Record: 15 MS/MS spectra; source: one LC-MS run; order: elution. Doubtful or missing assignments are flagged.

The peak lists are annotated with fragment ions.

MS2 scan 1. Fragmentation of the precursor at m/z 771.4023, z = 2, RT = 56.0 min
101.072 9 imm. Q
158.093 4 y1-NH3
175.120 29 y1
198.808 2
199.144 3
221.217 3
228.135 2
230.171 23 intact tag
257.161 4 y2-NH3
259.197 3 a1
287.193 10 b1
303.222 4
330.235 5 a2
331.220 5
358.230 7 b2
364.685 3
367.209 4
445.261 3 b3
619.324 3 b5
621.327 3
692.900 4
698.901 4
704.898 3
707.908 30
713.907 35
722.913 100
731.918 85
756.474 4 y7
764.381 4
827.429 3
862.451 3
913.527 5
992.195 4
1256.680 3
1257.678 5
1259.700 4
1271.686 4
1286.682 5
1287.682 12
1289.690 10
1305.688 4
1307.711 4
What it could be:
- [TMT6plex]-GASSSS[Phospho]GVVVQVR | 0.85
- [TMT6plex]-GASS[Phospho]SSGVVVQVR | 0.05
The fragments leave the site open.
Calculated monoisotopic mass: 1540.7813 Da
Matched intensity: 23%
Species: Mus musculus
Observed mass: 1540.790 Da
Order not shown by the fragments: G7-V12

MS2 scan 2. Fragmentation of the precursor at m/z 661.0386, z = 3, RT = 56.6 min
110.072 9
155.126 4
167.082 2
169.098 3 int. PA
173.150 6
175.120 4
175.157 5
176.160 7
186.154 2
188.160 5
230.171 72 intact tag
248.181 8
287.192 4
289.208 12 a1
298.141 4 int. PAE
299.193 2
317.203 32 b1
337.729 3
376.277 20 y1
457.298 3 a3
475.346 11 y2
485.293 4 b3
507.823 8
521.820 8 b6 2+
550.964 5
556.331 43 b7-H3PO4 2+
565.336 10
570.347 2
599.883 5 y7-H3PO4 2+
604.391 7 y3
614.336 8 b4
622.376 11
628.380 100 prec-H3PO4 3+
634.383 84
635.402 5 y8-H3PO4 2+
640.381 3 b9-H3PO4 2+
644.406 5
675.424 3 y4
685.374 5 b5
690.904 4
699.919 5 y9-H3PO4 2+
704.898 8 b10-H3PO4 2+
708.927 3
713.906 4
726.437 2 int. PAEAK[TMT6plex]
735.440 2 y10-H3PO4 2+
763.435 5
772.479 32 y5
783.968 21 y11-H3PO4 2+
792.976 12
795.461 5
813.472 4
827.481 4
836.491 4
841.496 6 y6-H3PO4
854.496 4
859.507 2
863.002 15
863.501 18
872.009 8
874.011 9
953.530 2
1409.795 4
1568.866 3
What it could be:
- [TMT6plex]-SPAEAK[TMT6plex]S[Phospho]PAEVK[TMT6plex] | 0.99
Calculated monoisotopic mass: 1980.0901 Da
Matched intensity: 59%
Species: Mus musculus
Observed mass: 1980.094 Da
Order not shown by the fragments: P2-A3

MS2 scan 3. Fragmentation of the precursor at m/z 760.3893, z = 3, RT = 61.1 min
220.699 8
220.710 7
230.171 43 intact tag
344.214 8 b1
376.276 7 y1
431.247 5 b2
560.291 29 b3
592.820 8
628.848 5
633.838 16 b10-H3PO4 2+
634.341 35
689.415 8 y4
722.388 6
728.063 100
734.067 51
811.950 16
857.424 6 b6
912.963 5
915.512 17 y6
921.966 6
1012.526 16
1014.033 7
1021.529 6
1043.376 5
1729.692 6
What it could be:
- [TMT6plex]-NSEPAEGLRT[Phospho]PEGQQK[TMT6plex] | 0.90
Calculated monoisotopic mass: 2278.1360 Da
Matched intensity: 33%
Species: Mus musculus
Observed mass: 2278.146 Da
Order not shown by the fragments: P4-E6, G7-T10, P11-E12, G13-Q15

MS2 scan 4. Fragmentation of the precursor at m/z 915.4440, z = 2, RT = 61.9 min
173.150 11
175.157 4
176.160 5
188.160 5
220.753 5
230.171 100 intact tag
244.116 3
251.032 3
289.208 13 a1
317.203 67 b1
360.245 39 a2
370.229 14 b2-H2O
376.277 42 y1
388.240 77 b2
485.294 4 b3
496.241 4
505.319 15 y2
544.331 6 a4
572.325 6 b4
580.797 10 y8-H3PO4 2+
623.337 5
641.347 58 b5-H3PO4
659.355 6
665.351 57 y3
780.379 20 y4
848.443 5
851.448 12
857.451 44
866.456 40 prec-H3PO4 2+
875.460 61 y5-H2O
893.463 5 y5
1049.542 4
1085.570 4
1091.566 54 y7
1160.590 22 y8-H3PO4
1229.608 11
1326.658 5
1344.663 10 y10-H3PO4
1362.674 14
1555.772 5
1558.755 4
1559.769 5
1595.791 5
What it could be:
- [TMT6plex]-SAPSS[Phospho]PTLDC[Carbamidomethyl]EK[TMT6plex] | 0.98
Calculated monoisotopic mass: 1828.8684 Da
Matched intensity: 81%
Species: Mus musculus
Observed mass: 1828.873 Da
Order not shown by the fragments: P6-T7

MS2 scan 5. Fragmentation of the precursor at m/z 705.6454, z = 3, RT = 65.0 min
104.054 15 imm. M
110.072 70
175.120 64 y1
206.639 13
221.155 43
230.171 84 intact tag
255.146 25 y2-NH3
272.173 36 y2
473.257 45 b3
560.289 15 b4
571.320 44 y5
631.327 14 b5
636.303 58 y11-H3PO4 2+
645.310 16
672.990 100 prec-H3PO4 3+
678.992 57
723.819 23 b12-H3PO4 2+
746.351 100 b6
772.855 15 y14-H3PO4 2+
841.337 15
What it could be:
- [TMT6plex]-AGDSADMSPC[Carbamidomethyl]RS[Phospho]PTTPR | 0.80
- [TMT6plex]-AGDSADMS[Phospho]PC[Carbamidomethyl]RSPTTPR | 0.10
The fragments leave the site open.
Species: Mus musculus
Observed mass: 2113.914 Da

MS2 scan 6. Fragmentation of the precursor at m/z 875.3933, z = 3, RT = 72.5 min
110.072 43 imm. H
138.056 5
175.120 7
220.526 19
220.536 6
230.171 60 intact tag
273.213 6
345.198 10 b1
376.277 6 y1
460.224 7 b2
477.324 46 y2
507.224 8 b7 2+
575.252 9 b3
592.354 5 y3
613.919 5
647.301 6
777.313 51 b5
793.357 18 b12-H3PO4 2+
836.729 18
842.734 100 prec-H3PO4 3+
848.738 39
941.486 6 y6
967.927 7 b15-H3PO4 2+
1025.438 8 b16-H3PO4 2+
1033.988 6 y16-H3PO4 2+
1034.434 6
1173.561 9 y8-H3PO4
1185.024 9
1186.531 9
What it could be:
- [TMT6plex]-DDDSDVHSPRYS[Phospho]FSDDTK[TMT6plex] | 0.60
- [TMT6plex]-DDDSDVHS[Phospho]PRYSFSDDTK[TMT6plex] | 0.35
The fragments leave the site open.
Species: Mus musculus
Observed mass: 2623.158 Da

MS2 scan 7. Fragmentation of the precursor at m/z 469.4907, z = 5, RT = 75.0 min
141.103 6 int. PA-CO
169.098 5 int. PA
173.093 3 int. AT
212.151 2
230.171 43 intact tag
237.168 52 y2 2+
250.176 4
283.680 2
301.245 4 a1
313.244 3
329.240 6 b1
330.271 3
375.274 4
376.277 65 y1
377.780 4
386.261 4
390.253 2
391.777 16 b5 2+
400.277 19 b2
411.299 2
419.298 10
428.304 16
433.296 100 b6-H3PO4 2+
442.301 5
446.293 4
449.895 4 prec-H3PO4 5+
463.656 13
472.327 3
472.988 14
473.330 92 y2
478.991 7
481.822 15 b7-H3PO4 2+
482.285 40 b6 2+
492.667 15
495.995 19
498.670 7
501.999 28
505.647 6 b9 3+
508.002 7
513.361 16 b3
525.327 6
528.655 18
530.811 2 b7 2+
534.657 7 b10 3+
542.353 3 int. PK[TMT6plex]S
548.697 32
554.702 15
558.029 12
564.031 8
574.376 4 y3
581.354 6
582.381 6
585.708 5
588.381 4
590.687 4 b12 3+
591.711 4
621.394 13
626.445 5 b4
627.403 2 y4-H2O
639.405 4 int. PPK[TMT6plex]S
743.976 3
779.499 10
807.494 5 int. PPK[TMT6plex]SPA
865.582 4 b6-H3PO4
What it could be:
- [TMT6plex]-VAIIRT[Phospho]PPK[TMT6plex]SPATPK[TMT6plex] | 0.99
Calculated monoisotopic mass: 2342.4059 Da
Matched intensity: 63%
Species: Mus musculus
Observed mass: 2342.417 Da
Order not shown by the fragments: P8-K9, P11-A12

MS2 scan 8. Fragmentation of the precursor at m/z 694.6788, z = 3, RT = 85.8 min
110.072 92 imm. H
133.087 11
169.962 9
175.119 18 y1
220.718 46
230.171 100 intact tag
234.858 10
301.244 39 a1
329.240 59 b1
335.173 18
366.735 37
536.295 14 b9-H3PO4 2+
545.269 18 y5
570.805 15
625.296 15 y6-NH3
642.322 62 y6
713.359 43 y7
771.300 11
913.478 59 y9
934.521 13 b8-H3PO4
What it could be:
- [TMT6plex]-VPPAS[Phospho]PSSHSLAPPSGER | 0.70
- [TMT6plex]-VPPASPS[Phospho]SHSLAPPSGER | 0.10
- [TMT6plex]-VPPASPSS[Phospho]HSLAPPSGER | 0.05
The fragments leave the site open.
Species: Mus musculus
Observed mass: 2081.015 Da

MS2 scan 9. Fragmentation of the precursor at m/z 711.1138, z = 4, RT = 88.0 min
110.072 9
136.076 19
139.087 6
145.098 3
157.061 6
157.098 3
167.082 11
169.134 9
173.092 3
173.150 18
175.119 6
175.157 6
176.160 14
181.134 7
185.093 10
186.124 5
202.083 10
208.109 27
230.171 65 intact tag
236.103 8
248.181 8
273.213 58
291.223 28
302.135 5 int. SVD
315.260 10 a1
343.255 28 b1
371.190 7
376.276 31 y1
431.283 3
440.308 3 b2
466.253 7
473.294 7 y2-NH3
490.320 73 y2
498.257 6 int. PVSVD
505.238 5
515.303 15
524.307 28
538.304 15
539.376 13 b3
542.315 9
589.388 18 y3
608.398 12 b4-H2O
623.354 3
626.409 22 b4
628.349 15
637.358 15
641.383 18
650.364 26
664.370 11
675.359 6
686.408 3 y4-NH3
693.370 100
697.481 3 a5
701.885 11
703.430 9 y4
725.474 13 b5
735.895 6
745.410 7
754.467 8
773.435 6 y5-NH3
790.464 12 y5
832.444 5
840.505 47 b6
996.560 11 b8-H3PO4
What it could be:
- [TMT6plex]-LPVSVDSS[Phospho]PPTAGSSSTTASNVNK[TMT6plex] | 0.70
- [TMT6plex]-LPVSVDS[Phospho]SPPTAGSSSTTASNVNK[TMT6plex] | 0.10
- other | 0.20
The fragments leave the site open.
Observed mass: 2840.426 Da

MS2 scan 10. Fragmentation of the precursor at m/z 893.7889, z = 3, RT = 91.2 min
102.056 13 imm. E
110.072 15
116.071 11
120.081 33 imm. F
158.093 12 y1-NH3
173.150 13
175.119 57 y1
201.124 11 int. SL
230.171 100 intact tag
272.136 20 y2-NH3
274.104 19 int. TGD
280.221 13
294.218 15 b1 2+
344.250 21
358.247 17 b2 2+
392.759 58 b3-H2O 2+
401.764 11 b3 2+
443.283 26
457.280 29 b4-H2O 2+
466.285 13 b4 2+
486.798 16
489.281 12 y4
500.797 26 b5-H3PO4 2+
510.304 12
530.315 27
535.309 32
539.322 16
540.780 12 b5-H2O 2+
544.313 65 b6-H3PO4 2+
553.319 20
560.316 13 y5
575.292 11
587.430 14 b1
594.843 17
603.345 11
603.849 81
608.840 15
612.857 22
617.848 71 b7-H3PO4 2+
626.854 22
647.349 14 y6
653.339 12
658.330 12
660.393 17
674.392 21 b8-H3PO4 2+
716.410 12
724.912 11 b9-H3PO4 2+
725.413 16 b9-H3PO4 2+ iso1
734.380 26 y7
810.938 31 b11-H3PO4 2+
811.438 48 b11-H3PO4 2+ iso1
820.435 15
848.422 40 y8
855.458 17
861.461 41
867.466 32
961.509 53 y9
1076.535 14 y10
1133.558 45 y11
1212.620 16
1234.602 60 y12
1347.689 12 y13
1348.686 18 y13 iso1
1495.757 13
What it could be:
- [TMT6plex]-K[TMT6plex]QSES[Phospho]SFITGDINSSASLNR | 0.60
- [TMT6plex]-K[TMT6plex]QS[Phospho]ESSFITGDINSSASLNR | 0.30
- [TMT6plex]-K[TMT6plex]QSESS[Phospho]FITGDINSSASLNR | 0.05
The fragments leave the site open.
Species: Mus musculus
Observed mass: 2678.345 Da

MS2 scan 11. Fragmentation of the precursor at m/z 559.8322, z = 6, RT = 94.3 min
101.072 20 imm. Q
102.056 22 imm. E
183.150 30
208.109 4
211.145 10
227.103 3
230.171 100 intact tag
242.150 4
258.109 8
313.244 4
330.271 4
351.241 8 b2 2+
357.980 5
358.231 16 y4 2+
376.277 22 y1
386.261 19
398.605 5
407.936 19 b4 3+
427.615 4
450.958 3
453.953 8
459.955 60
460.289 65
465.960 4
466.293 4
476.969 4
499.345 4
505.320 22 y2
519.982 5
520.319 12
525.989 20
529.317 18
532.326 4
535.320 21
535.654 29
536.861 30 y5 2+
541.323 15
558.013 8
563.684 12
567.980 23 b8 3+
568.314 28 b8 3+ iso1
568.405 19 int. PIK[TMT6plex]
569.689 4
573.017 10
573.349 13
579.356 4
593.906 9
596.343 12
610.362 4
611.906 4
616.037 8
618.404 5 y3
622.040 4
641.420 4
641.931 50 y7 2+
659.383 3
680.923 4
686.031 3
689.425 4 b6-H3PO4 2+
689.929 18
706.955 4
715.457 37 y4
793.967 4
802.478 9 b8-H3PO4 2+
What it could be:
- [TMT6plex]-K[TMT6plex]NYK[TMT6plex]SS[Phospho]PEIQEPIK[TMT6plex]PLEK[TMT6plex] | 0.75
- [TMT6plex]-K[TMT6plex]NYK[TMT6plex]S[Phospho]SPEIQEPIK[TMT6plex]PLEK[TMT6plex] | 0.20
The fragments leave the site open.
Species: Mus musculus
Observed mass: 3352.950 Da

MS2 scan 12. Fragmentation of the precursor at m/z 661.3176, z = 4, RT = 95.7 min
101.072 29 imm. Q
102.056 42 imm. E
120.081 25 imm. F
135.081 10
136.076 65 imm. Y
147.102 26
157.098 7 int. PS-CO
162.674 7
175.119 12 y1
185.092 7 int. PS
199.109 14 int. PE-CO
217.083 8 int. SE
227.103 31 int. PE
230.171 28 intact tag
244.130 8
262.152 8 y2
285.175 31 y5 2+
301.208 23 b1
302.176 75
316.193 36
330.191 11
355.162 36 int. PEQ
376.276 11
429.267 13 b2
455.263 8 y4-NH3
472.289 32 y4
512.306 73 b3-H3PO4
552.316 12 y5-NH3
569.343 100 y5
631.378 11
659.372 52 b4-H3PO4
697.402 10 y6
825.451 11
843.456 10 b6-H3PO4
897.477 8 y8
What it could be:
- [TMT6plex]-AQT[Phospho]FPSYAPEQSEEAQPPLSR | 0.95
Calculated monoisotopic mass: 2641.2264 Da
Matched intensity: 77%
Species: Mus musculus
Observed mass: 2641.241 Da
Order not shown by the fragments: T3-E13, E14-A15, P18-L19

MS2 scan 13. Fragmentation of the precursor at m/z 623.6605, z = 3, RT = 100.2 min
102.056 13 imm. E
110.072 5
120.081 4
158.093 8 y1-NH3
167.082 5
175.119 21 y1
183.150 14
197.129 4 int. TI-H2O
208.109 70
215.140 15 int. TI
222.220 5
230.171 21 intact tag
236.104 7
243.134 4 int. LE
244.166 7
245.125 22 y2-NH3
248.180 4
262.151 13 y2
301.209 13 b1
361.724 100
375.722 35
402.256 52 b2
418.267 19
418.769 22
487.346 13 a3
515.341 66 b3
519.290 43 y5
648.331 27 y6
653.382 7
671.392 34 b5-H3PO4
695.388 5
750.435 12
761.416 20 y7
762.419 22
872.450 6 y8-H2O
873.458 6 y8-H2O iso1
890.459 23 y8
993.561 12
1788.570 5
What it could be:
- [TMT6plex]-ATISS[Phospho]PLELEGTVSR | 0.80
- [TMT6plex]-ATIS[Phospho]SPLELEGTVSR | 0.15
The fragments leave the site open.
Species: Mus musculus
Observed mass: 1867.960 Da

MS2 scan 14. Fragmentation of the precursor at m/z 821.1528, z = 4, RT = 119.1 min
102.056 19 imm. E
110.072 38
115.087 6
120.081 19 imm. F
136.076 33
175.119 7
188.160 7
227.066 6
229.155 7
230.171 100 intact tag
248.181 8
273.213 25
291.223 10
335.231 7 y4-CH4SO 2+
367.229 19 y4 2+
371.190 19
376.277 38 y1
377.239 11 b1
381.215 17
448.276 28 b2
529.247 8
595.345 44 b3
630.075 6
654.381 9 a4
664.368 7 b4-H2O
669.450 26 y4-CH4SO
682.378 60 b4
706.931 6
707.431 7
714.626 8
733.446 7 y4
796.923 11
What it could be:
- [TMT6plex]-FAFSPLS[Phospho]EEDEEDEQK[TMT6plex]EPM[Oxidation]LK[TMT6plex] | 0.80
- [TMT6plex]-FAFS[Phospho]PLSEEDEEDEQK[TMT6plex]EPM[Oxidation]LK[TMT6plex] | 0.10
The fragments leave the site open.
Species: Mus musculus
Observed mass: 3280.582 Da

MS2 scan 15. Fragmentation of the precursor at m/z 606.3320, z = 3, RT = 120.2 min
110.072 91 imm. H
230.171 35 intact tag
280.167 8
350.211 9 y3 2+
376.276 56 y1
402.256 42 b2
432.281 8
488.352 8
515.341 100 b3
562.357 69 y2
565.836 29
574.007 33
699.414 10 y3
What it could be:
- [TMT6plex]-TALPLS[Phospho]PEHWK[TMT6plex] | 0.99
Calculated monoisotopic mass: 1815.9690 Da
Matched intensity: 83%
Species: Mus musculus
Observed mass: 1815.974 Da
Order not shown by the fragments: T1-A2, P4-E8

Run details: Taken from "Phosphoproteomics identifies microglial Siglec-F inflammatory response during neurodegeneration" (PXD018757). This sample is of Mus musculus origin. Sample conditions: method: TMT labelled, phosphopeptide enrichment, LC-MS/MS. Proteins were cut into peptides with trypsin. Fragmented by HCD.